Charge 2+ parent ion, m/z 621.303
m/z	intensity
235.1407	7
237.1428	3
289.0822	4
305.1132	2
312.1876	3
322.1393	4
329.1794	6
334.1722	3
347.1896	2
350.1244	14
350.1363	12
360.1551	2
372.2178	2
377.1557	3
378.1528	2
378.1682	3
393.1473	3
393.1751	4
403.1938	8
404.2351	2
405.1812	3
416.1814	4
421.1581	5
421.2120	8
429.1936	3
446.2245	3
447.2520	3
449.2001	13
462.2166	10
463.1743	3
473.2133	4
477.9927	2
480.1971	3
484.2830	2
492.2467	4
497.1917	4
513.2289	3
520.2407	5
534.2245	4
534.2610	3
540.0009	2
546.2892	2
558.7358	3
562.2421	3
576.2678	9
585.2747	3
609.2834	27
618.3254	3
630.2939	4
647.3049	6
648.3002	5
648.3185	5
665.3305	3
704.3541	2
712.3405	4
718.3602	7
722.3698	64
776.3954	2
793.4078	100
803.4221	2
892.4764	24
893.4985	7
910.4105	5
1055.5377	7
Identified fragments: y3 +EAK (347.1896), y4 +D (462.2166), y5 +F (609.2834), y6 +L (722.3698), y7 +A (793.4078), y8 +V (892.4764), y9 +Y (1055.5377), b3 +ADY (350.1363), b4 +V (449.2001), b5 +A (520.2407), y3-H2O (329.1794), y6-H2O (704.3541), y7-NH3 (776.3954), a3 (322.1393), a5 (492.2467), internal YVA (334.1722)
ID: ADYVALFDEAK (prob. 0.99)
Chemical formula: C57H84N12O19
Theoretical neutral mass: 1240.5976 Da
Share of listed intensity explained: 59%
Cleavages seen: 7 of 10
Protein match: DUF4139 domain-containing protein (CCNA_01090, A0A0H3C8L8)
Neutral mass: 1240.591 Da
Stretches of unproven order: A1-D2, E9-K11

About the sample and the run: Sample: Caulobacter vibrioides NA1000. Sample conditions: strain: NA1000; medium: PYE. Enzyme used for proteolysis: trypsin. Spectra were acquired on timsTOF Pro.